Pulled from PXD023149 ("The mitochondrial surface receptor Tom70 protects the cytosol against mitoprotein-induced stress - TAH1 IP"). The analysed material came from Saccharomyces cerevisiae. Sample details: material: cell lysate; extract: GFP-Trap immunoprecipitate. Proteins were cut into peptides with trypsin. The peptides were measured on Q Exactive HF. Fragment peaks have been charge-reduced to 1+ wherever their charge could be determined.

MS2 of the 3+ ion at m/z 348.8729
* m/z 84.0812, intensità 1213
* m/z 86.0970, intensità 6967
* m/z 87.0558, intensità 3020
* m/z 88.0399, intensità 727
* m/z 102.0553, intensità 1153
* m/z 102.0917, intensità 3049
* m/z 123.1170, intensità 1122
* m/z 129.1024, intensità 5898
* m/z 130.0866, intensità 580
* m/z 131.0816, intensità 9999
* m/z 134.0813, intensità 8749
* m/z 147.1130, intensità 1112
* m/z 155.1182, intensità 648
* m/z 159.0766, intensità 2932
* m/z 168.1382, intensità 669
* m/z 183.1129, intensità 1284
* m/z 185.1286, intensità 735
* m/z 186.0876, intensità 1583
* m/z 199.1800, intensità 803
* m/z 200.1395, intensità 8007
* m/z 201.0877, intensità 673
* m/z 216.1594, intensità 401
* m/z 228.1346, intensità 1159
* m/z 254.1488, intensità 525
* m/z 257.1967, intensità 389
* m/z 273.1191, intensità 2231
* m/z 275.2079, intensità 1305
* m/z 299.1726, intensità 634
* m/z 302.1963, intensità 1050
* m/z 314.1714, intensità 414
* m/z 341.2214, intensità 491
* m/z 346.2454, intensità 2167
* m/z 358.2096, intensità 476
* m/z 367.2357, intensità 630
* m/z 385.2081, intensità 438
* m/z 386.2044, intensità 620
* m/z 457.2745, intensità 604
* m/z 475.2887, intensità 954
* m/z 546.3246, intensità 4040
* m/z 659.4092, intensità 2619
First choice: SANLLAEAKK
Confidence in the match: high, 99%
Next best: nothing close
Modified residues: none; Monoisotopic mass: 1043.5975 Da; Precursor mass error: -0.6 ppm; Backbone bonds with an ion: 8 of 9; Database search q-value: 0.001; Source protein: Immunoglobulin G-binding protein A (spa, P38507); Observed mass: 1043.597 Da; Stretches of unproven order: S1-A2
Interpreted peaks: a2 131.0816 | int. AK 200.1395 | immonium L/I 86.0970 | y1-H2O 129.1024 | y5 546.3246 | immonium N 87.0558 | b2 159.0766 | y6 659.4092 | b3 273.1191 | y3 346.2454 | int. AN 186.0876 | y2 275.2079 | immonium K-NH3 84.0812 | int. NL 228.1346 | immonium E 102.0553 | y1 147.1130 | y4 475.2887 | int. LA 185.1286 | int. AE 201.0877 | int. ANL 299.1726 | b4 386.2044 | y4-H2O 457.2745 | y1-NH3 130.0866 | int. NLL 341.2214 | a4 358.2096 | int. LAEA 385.2081 | int. LAE 314.1714 | y2-H2O 257.1967